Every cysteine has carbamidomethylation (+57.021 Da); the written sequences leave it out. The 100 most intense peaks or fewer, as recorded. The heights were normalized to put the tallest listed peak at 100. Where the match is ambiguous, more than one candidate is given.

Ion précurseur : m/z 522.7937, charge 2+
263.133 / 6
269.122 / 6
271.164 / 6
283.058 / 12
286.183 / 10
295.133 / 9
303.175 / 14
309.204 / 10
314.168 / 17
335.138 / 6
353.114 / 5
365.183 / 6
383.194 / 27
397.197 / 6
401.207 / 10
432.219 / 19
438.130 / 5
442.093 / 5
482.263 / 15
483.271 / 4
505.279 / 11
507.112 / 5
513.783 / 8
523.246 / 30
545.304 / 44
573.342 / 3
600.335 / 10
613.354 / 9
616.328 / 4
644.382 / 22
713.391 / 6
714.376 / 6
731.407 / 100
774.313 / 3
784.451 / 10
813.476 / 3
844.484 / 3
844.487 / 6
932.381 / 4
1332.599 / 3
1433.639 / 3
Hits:
#1 (+42.01)-SALSVIEQR (99%)
Theoretical neutral mass: 1043.5611 Da
Precursor mass error: +11.2 ppm
Intensity explained: 62%
Cleavages seen: 6 of 8
Order not shown by the fragments: S1-A2, Q8-R9
Labelled peaks: 303.175 -> y2; 314.168 -> b3; 383.194 -> b4-H2O; 401.207 -> b4; 432.219 -> y3; 482.263 -> b5-H2O; 483.271 -> b5-H2O isotope; 513.783 -> p-H2O++; 545.304 -> y4; 613.354 -> b6; 644.382 -> y5; 713.391 -> y6-H2O; 714.376 -> y6-NH3; 731.407 -> y6; 844.487 -> y7

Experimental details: In terms of species, the sample is from Arabidopsis thaliana. Cleavage enzyme: trypsin. The instrument used was TripleTOF 5600.